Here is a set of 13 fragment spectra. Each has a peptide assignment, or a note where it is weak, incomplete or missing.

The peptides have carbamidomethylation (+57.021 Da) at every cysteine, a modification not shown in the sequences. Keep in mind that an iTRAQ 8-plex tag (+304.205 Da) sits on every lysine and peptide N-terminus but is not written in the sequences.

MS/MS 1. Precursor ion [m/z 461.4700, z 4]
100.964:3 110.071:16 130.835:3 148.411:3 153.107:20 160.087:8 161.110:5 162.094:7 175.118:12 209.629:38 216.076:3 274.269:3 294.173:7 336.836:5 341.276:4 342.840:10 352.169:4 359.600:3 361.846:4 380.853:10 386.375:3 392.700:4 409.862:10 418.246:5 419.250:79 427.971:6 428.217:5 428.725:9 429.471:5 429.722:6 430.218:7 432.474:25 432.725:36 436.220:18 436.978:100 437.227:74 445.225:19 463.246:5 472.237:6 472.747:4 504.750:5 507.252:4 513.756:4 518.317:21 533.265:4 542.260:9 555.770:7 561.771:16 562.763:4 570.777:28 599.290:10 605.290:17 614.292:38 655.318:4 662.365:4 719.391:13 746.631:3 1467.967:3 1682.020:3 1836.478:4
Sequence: NVSGGHSVS[Phospho]SESRR - toss-up, 45% / NVSGGHSVSS[Phospho]ESRR - long shot, 35% / NVSGGHSVSSES[Phospho]RR - long shot, 5% / NVSGGHS[Phospho]VSSESRR - long shot, 5%
What each peak is (first sequence): 175.118 is y1, 418.246 is y3, 209.629 is y3++, 419.250 is b1, 518.317 is b2, 662.365 is b4, 719.391 is b5, 428.725 is b6++, 472.237 is b7++, 605.290 is b9++, 352.169 is y6-H3PO4++, 445.225 is y8-H3PO4++, 513.756 is y9-H3PO4++, 542.260 is y10-H3PO4++, 570.777 is y11-H3PO4++, 614.292 is y12-H3PO4++, 463.246 is b7-H2O++, 436.978 is parent-H3PO4++++, 110.071 is Imm-H, 437.227 is parent-H3PO4++++ M+1, 472.747 is b7++ M+1

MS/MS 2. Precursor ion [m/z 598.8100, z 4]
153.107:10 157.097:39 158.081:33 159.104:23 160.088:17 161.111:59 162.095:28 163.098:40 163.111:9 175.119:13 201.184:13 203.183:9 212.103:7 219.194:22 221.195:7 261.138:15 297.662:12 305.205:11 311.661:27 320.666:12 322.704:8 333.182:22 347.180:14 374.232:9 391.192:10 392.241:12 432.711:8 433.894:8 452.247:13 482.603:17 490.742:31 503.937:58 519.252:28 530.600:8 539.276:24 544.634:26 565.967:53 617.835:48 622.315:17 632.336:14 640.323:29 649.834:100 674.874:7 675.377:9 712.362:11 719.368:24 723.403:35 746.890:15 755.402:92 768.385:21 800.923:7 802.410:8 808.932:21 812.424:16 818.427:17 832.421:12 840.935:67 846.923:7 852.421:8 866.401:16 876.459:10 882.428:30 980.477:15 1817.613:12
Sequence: SM[Oxidation]TAGNPNKM[Oxidation]SIQSER at M+1 - near certain, 98%
Backbone bonds with an ion: 12 of 15
What each peak is: 175.119 is y1, 391.192 is y3, 519.252 is y4, 632.336 is y5, 719.368 is y6, 866.401 is y7, 755.402 is y10++, 503.937 is y10+++, 812.424 is y11++, 840.935 is y12++, 876.459 is y13++, 392.241 is b1, 539.276 is b2, 640.323 is b3, 768.385 is b5, 882.428 is b6, 802.410 is y7-CH4SO, 723.403 is y10-CH4SO++, 746.890 is y10-NH3++, 808.932 is y12-CH4SO++, 832.421 is y12-NH3++, 622.315 is b3-H2O, 818.427 is b6-CH4SO, 212.103 is int NP

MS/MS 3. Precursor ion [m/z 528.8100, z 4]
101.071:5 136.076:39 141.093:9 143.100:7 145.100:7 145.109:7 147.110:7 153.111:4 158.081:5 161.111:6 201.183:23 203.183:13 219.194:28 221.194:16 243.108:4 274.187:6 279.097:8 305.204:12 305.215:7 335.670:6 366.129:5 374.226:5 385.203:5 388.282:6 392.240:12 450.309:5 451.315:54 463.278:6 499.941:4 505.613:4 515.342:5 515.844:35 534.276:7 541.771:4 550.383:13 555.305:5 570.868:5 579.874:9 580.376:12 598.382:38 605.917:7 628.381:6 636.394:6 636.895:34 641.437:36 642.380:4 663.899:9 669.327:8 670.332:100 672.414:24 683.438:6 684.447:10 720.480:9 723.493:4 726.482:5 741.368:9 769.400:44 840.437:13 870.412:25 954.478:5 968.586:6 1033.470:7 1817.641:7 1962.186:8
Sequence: SYDVANQKFK - near certain, 99%
Backbone bonds with an ion: 9 of 9
What each peak is: 451.315 is y1, 598.382 is y2, 515.844 is y3++, 579.874 is y4++, 636.895 is y5++, 672.414 is y6++, 392.240 is b1, 555.305 is b2, 670.332 is b3, 769.400 is b4, 840.437 is b5, 954.478 is b6, 580.376 is y2-H2O, 628.381 is y5-NH3++, 663.899 is y6-NH3++, 243.108 is int NQ, 279.097 is int YD, 101.071 is Imm-Q, 136.076 is Imm-Y, 305.215 is intact tag

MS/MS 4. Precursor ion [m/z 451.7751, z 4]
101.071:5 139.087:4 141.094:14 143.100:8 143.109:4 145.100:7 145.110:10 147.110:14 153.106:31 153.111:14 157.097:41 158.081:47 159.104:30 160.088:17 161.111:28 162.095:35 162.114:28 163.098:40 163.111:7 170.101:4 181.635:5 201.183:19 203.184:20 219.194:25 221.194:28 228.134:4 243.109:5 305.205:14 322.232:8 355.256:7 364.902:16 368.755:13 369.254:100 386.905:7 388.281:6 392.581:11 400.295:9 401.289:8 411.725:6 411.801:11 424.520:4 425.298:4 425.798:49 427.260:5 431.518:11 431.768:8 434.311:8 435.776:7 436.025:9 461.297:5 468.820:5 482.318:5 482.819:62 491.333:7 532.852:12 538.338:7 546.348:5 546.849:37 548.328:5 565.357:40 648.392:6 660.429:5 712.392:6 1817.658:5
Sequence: KINQM[Oxidation]NK - near certain, 99%
Backbone bonds with an ion: 5 of 6
What each peak is: 565.357 is y2, 712.392 is y3, 369.254 is b1++, 425.798 is b2++, 482.819 is b3++, 546.849 is b4++, 548.328 is y2-NH3, 648.392 is y3-CH4SO, 538.338 is b4-NH3++, 435.776 is parent-CH4SO++++, 101.071 is Imm-Q, 305.205 is intact tag, 436.025 is parent-CH4SO++++ M+1

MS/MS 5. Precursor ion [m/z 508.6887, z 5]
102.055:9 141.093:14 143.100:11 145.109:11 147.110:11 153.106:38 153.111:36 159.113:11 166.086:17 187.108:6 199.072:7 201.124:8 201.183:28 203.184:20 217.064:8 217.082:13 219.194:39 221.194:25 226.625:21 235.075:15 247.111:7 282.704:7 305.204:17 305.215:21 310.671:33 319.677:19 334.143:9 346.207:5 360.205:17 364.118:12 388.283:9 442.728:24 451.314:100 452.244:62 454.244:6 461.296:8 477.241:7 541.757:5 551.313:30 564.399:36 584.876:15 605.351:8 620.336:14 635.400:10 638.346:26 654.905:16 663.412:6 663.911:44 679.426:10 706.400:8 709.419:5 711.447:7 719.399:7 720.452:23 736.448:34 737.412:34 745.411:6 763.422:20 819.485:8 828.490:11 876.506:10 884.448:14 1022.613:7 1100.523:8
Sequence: M[Oxidation]VSVM[Oxidation]SELGTKGDLK - near certain, 99%
Backbone bonds with an ion: 13 of 14
What each peak is: 451.314 is y1, 564.399 is y2, 282.704 is y2++, 679.426 is y3, 736.448 is y4, 584.876 is y5++, 635.400 is y6++, 663.911 is y7++, 720.452 is y8++, 828.490 is y10++, 452.244 is b1, 551.313 is b2, 638.346 is b3, 737.412 is b4, 884.448 is b5, 1100.523 is b7, 654.905 is y7-H2O++, 711.447 is y8-H2O++, 819.485 is y10-H2O++, 620.336 is b3-H2O, 719.399 is b4-H2O, 709.419 is a4, 159.113 is int VS-CO, 187.108 is int VS, 199.072 is int SE-H2O, 217.064 is int M[Oxidation]S-H2O, 217.082 is int SE, 235.075 is int M[Oxidation]S, 247.111 is int VM[Oxidation], 334.143 is int SVM[Oxidation], 364.118 is int M[Oxidation]SE, 605.351 is int KGD, 706.400 is int TKGD, 102.055 is Imm-E, 305.215 is intact tag

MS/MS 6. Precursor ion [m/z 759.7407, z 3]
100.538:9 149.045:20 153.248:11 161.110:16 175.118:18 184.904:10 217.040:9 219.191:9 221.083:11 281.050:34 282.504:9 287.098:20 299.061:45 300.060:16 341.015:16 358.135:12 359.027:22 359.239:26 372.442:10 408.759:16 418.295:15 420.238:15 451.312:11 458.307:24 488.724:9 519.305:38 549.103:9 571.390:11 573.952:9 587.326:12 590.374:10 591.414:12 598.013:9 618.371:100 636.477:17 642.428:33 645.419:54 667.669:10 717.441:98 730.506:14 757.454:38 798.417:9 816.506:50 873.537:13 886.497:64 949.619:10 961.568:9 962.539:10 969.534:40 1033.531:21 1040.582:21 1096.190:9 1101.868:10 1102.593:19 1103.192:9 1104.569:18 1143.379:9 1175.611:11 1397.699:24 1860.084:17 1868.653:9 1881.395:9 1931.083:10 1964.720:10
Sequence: DVVVVGGGDAAM[Oxidation]EDALVLAR - near certain, 99%
Backbone bonds with an ion: 16 of 19
What each peak is: 175.118 is y1, 359.239 is y3, 458.307 is y4, 571.390 is y5, 642.428 is y6, 757.454 is y7, 886.497 is y8, 1033.531 is y9, 1104.569 is y10, 1175.611 is y11, 420.238 is b1, 519.305 is b2, 618.371 is b3, 717.441 is b4, 816.506 is b5, 873.537 is b6, 1102.593 is b9, 969.534 is y9-CH4SO, 1040.582 is y10-CH4SO, 1397.699 is y15-CH4SO, 590.374 is a3, 287.098 is int GGGD

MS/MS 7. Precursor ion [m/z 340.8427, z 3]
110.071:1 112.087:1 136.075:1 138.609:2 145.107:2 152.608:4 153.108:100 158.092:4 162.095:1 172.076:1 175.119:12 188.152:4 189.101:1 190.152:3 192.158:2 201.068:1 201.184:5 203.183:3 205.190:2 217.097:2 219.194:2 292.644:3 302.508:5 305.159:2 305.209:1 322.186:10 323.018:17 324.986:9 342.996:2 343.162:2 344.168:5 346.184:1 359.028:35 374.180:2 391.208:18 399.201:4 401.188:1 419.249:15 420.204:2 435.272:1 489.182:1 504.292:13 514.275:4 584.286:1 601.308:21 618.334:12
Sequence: unidentified

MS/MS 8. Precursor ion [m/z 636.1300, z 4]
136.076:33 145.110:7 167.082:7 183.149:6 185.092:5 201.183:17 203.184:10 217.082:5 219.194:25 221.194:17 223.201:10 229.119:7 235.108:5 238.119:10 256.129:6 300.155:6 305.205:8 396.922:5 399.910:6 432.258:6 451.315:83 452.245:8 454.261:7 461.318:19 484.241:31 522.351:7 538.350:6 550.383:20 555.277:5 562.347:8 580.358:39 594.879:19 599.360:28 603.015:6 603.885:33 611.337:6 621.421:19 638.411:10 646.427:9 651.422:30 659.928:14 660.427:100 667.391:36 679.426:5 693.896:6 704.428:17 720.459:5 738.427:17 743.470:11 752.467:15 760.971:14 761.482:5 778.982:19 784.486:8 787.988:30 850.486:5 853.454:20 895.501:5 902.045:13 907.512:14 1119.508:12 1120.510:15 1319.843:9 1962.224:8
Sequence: AKLPSTIPSALDASEK at M+1 - near certain, 99%
Backbone bonds with an ion: 10 of 15
What each peak is: 451.315 is y1, 580.358 is y2, 667.391 is y3, 738.427 is y4, 853.454 is y5, 611.337 is y9++, 461.318 is b3++, 603.885 is b6++, 1319.843 is b7, 660.427 is b7++, 752.467 is b9++, 787.988 is b10++, 902.045 is b12++, 562.347 is y2-H2O, 594.879 is b6-H2O++, 651.422 is b7-H2O++, 743.470 is b9-H2O++, 778.982 is b10-H2O++, 167.082 is int PS-H2O, 185.092 is int PS, 217.082 is int SE, 229.119 is int LD, 238.119 is int PSA-H2O, 256.129 is int PSA, 300.155 is int ALD, 484.241 is int PSALD, 555.277 is int PSALDA

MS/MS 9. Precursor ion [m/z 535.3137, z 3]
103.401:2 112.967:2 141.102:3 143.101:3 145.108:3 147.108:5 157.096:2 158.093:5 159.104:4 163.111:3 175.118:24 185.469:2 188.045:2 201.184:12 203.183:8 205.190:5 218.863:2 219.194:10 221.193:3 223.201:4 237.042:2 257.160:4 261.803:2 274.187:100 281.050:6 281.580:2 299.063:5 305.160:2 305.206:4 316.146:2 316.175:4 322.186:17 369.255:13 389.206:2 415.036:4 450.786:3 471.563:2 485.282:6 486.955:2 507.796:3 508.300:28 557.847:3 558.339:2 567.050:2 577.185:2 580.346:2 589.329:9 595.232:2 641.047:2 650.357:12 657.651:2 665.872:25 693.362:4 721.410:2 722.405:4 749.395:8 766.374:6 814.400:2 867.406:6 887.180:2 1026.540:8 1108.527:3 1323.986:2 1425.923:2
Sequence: KYDVTDVR - near certain, 99%
Backbone bonds with an ion: 7 of 7
What each peak is: 175.118 is y1, 274.187 is y2, 389.206 is y3, 589.329 is y5, 867.406 is y7, 369.255 is b1++, 450.786 is b2++, 508.300 is b3++, 557.847 is b4++, 665.872 is b6++, 158.093 is y1-NH3, 257.160 is y2-NH3, 316.146 is int DVT, 305.206 is intact tag, 558.339 is b4++ M+1

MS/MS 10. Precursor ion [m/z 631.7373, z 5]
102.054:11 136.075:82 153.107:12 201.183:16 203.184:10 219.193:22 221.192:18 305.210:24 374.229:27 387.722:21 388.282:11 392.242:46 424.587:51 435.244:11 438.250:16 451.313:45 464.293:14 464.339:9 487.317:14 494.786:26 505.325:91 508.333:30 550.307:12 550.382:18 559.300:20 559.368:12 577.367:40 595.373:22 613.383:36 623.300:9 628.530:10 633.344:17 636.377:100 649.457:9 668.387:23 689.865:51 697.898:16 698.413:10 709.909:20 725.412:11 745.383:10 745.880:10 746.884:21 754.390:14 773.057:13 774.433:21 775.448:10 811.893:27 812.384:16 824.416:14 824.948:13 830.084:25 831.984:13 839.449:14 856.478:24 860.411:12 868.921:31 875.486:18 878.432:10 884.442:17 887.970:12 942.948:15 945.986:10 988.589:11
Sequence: SIYGNKFNDENFELTHEGK - near certain, 99%
Backbone bonds with an ion: 17 of 18
What each peak is: 451.313 is y1, 508.333 is y2, 774.433 is y4, 387.722 is y4++, 875.486 is y5, 438.250 is y5++, 494.786 is y6++, 559.300 is y7++, 689.865 is y9++, 754.390 is y10++, 811.893 is y11++, 868.921 is y12++, 392.242 is b1, 505.325 is b2, 668.387 is b3, 725.412 is b4, 839.449 is b5, 636.377 is b6++, 709.909 is b7++, 945.986 is b11++, 550.307 is y7-H2O++, 745.383 is y10-H2O++, 745.880 is y10-NH3++, 860.411 is y12-NH3++, 487.317 is b2-H2O, 102.054 is Imm-E, 136.075 is Imm-Y, 305.210 is intact tag, 775.448 is y4 M+1, 812.384 is y11++ M+1

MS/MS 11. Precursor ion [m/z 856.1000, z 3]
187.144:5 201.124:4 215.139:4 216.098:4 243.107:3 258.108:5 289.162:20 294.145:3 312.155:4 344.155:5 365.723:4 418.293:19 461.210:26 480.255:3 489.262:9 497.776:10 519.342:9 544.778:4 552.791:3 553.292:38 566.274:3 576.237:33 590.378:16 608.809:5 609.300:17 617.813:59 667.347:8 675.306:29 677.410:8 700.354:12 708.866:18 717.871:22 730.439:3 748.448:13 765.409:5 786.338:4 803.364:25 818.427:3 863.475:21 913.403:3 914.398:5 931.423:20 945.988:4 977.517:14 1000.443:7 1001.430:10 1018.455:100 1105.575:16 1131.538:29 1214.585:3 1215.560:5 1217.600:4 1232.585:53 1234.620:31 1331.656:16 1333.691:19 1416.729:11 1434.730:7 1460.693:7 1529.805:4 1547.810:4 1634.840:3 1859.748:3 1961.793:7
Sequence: LTASADNQEVTISQQVDGDNR at M+1 - near certain, 99%
Backbone bonds with an ion: 18 of 20
What each peak is: 289.162 is y2, 461.210 is y4, 576.237 is y5, 675.306 is y6, 803.364 is y7, 931.423 is y8, 1018.455 is y9, 1131.538 is y10, 566.274 is y10++, 1232.585 is y11, 1331.656 is y12, 1460.693 is y13, 418.293 is b1, 519.342 is b2, 590.378 is b3, 677.410 is b4, 748.448 is b5, 863.475 is b6, 977.517 is b7, 1105.575 is b8, 1234.620 is b9, 1333.691 is b10, 1434.730 is b11, 1547.810 is b12, 1634.840 is b13, 786.338 is y7-NH3, 913.403 is y8-H2O, 914.398 is y8-NH3, 1000.443 is y9-H2O, 1001.430 is y9-NH3, 1214.585 is y11-H2O, 1215.560 is y11-NH3, 730.439 is b5-H2O, 1217.600 is b9-NH3, 1416.729 is b11-H2O, 1529.805 is b12-H2O, 187.144 is int TI-CO, 201.124 is int VT, 215.139 is int TI, 216.098 is int SQ, 243.107 is int NQ, 258.108 is int QE, 344.155 is int SQQ

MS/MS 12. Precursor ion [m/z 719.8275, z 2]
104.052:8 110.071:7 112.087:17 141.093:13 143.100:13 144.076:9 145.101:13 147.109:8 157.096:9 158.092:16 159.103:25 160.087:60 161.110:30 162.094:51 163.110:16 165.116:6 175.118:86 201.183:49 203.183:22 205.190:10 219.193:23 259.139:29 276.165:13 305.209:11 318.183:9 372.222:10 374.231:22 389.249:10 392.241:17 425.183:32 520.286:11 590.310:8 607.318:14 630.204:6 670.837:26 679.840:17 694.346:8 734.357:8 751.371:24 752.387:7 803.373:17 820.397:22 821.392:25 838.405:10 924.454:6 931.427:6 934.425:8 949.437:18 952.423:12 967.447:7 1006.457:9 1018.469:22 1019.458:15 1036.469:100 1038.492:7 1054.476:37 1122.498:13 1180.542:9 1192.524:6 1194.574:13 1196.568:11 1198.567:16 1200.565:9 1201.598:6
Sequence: SES[Phospho]GSSMITR - toss-up, 50% / S[Phospho]ESGSSMITR - toss-up, 45%
What each peak is (first sequence): 175.118 is y1, 276.165 is y2, 389.249 is y3, 520.286 is y4, 607.318 is y5, 694.346 is y6, 751.371 is y7, 392.241 is b1, 158.092 is y1-NH3, 259.139 is y2-NH3, 372.222 is y3-NH3, 820.397 is y8-H3PO4, 949.437 is y9-H3PO4, 590.310 is b3-H3PO4, 734.357 is b5-H3PO4, 821.392 is b6-H3PO4, 952.423 is b7-H3PO4, 670.837 is parent-H3PO4++, 104.052 is Imm-M, 112.087 is Imm-R-NH3, 305.209 is intact tag, 752.387 is y7 M+1

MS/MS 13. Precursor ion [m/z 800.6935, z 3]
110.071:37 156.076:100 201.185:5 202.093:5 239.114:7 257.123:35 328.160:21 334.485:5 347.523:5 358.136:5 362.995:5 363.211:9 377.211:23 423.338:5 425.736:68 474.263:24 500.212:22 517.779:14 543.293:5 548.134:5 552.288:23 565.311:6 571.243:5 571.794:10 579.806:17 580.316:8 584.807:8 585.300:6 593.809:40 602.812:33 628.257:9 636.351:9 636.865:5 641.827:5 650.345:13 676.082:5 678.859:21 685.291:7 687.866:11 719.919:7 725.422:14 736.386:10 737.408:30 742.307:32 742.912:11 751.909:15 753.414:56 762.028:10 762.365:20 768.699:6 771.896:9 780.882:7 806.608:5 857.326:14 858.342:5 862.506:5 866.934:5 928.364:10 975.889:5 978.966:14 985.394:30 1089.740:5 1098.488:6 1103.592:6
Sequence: RYEPPSS[Phospho]TLGADGGGAGDATH - very likely, 85% / RYEPPSST[Phospho]LGADGGGAGDATH - long shot, 5% / RYEPPS[Phospho]STLGADGGGAGDATH - long shot, 5%
Backbone bonds with an ion: 16 of 20
What each peak is (first sequence): 156.076 is y1, 257.123 is y2, 328.160 is y3, 500.212 is y5, 571.243 is y6, 628.257 is y7, 685.291 is y8, 742.307 is y9, 857.326 is y10, 928.364 is y11, 985.394 is y12, 1098.488 is y13, 753.414 is b3, 377.211 is b3++, 425.736 is b4++, 474.263 is b5++, 517.779 is b6++, 239.114 is y2-H2O, 736.386 is b3-NH3, 1103.592 is b7-H3PO4, 552.288 is b7-H3PO4++, 602.812 is b8-H3PO4++, 687.866 is b10-H3PO4++, 780.882 is b12-H3PO4++, 725.422 is a3, 110.071 is Imm-H, 858.342 is y10 M+1

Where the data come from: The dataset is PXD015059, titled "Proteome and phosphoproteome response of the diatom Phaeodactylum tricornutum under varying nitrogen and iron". The origin of the sample is Phaeodactylum tricornutum. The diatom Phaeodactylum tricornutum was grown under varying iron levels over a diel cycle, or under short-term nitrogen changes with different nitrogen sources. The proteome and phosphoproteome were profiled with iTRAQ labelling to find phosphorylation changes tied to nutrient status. MS/MS acquired on LTQ Orbitrap Velos.